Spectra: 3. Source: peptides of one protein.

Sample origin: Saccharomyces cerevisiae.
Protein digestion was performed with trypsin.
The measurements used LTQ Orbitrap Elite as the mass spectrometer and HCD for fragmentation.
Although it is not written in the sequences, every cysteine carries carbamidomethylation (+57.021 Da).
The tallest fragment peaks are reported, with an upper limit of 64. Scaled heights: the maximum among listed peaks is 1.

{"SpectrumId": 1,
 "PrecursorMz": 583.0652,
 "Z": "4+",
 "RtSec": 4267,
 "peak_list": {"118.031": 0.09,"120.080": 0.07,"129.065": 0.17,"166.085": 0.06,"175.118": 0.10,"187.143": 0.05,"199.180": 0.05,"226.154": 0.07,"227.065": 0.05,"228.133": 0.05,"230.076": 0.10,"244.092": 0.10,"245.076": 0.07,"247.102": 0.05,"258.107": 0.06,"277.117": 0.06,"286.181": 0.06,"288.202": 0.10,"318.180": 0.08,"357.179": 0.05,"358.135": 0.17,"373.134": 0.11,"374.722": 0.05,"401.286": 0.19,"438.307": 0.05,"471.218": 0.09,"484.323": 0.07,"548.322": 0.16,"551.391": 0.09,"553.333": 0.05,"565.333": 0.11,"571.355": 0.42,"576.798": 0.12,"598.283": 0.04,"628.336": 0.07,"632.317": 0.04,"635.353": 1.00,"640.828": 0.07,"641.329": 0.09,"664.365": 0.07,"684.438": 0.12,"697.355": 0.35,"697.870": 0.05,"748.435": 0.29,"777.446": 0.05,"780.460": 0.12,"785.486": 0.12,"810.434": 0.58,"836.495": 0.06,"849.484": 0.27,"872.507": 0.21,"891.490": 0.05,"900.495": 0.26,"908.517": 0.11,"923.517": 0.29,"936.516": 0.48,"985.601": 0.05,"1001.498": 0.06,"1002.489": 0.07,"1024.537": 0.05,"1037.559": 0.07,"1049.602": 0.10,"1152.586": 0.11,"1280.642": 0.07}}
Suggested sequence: GAEDPKVLINDQLSTISM[Oxidation]ILR
Match confidence: near certain
Could also be: none
Ions assigned:
- 175.118: y1 +R
- 288.202: y2 +L
- 401.286: y3 +I
- 548.322: y4 +M[Oxidation]
- 635.353: y5 +S
- 318.180: y5++
- 748.435: y6 +I
- 374.722: y6++
- 849.484: y7 +T
- 936.516: y8 +S
- 1049.602: y9 +L
- 129.065: b2 +GA
- 258.107: b3 +E
- 373.134: b4 +D
- 598.283: b6 +PK
- 697.355: b7 +V
- 810.434: b8 +L
- 923.517: b9 +I
- 1037.559: b10 +N
- 1152.586: b11 +D
- 576.798: b11++
- 1280.642: b12 +Q
- 640.828: b12++
- 484.323: y4-CH4SO
- 571.355: y5-CH4SO
- 286.181: y5-CH4SO++
- 684.438: y6-CH4SO
- 785.486: y7-CH4SO
- 985.601: y9-CH4SO
- 632.317: b12-NH3++
- 226.154: int. PK
- 227.065: int. ED-H2O
- 228.133: int. IN
- 230.076: int. ND
- 244.092: int. DQ
- 245.076: int. ED
- 358.135: int. NDQ
- 438.307: int. PKVL
- 471.218: int. INDQ
- 551.391: int. PKVLI
- 641.329: b12++ isotope

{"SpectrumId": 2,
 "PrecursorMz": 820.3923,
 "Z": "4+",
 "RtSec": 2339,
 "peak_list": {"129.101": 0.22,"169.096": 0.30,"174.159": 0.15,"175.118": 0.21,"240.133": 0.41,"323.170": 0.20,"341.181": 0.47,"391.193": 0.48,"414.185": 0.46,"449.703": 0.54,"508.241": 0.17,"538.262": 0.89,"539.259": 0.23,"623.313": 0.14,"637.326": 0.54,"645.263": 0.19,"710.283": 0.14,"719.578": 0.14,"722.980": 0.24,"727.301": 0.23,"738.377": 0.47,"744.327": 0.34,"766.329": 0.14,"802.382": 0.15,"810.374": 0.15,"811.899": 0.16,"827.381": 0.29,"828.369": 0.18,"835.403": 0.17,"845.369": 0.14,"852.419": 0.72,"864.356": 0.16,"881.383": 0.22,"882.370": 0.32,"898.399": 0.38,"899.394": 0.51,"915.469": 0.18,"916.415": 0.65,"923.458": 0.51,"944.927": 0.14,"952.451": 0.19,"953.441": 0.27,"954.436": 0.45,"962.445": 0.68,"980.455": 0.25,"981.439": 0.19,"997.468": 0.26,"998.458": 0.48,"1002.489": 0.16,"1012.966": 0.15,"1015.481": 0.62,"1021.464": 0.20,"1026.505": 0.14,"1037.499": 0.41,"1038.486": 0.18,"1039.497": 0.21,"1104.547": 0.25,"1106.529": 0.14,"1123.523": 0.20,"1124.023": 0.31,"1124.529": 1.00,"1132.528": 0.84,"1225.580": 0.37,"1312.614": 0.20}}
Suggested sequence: TSNNNNVTAVPAATPANTNNSTSNANTVFSER
Match confidence: near certain
Could also be: none
Ions assigned:
- 175.118: y1 +R
- 391.193: y3 +SE
- 538.262: y4 +F
- 637.326: y5 +V
- 738.377: y6 +T
- 852.419: y7 +N
- 923.458: y8 +A
- 1037.499: y9 +N
- 1124.529: y10 +S
- 1225.580: y11 +T
- 1312.614: y12 +S
- 962.445: y18++
- 1012.966: y19++ +T
- 1132.528: y22++ +PAA
- 645.263: b6
- 744.327: b7 +V
- 845.369: b8 +T
- 916.415: b9 +A
- 1015.481: b10 +V
- 1106.529: y10-H2O
- 953.441: y18-H2O++
- 1123.523: y22-H2O++
- 1124.023: y22-NH3++
- 727.301: b7-NH3
- 898.399: b9-H2O
- 997.468: b10-H2O
- 998.458: b10-NH3
- 169.096: int. PA
- 240.133: int. PAA
- 341.181: int. PAAT

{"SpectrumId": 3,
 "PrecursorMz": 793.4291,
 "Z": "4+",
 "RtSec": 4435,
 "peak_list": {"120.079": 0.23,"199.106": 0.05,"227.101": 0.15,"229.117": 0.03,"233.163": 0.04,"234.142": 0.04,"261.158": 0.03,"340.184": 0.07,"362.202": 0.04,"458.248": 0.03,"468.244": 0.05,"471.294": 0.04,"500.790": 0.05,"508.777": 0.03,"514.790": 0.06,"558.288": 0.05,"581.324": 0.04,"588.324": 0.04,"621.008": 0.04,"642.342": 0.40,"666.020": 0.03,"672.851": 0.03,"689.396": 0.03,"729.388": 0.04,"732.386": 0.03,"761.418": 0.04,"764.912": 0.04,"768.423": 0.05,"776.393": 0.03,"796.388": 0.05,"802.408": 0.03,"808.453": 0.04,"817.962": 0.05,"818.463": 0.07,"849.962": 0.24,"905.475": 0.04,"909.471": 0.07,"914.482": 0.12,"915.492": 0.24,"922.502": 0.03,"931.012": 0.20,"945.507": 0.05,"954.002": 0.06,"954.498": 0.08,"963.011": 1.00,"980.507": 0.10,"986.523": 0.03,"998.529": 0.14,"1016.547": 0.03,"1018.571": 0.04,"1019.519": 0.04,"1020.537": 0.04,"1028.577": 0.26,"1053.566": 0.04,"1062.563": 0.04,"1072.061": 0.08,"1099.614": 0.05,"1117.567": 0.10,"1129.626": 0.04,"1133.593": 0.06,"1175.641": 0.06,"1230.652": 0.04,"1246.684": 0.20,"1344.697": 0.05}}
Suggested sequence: IDSNKPIFLFAPELGAINLHALSM[Oxidation]SLQSK
Match confidence: near certain
Could also be: none
Ions assigned:
- 234.142: y2 +SK
- 362.202: y3 +Q
- 796.388: y7
- 909.471: y8 +L
- 980.507: y9 +A
- 1117.567: y10 +H
- 1230.652: y11 +L
- 1344.697: y12 +N
- 672.851: y12++
- 729.388: y13++ +I
- 764.912: y14++ +A
- 849.962: y16++ +LG
- 914.482: y17++ +E
- 963.011: y18++ +P
- 642.342: y18+++
- 998.529: y19++ +A
- 666.020: y19+++
- 1072.061: y20++ +F
- 229.117: b2 +ID
- 558.288: b5 +SNK
- 768.423: b7 +PI
- 915.492: b8 +F
- 458.248: b8++
- 1028.577: b9 +L
- 514.790: b9++
- 1175.641: b10 +F
- 588.324: b10++
- 1246.684: b11 +A
- 732.386: y7-CH4SO
- 1053.566: y10-CH4SO
- 817.962: y16-CH4SO++
- 931.012: y18-CH4SO++
- 954.002: y18-H2O++
- 954.498: y18-NH3++
- 1018.571: b19-H2O++
- 199.106: int. PE-CO
- 227.101: int. PE
- 233.163: int. IF-CO
- 261.158: int. IF
- 340.184: int. PEL
- 468.244: int. PELGA
- 471.294: int. PIFL
- 581.324: int. PELGAI
- 689.396: int. PIFLFA
- 120.079: imm F
- 818.463: y16-CH4SO++ isotope

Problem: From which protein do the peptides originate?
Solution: SWI/SNF chromatin-remodeling complex subunit SWI1 (SWI1, P09547).

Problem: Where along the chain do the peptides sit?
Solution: TSNNNNVTAVPAATPANTNNSTSNANTVFSER (298-329), IDSNKPIFLFAPELGAINLHALSMSLQSK (689-717), GAEDPKVLINDQLSTISMILR (906-926).

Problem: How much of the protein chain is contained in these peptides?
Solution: A total of 82 of 1314 residues (6%).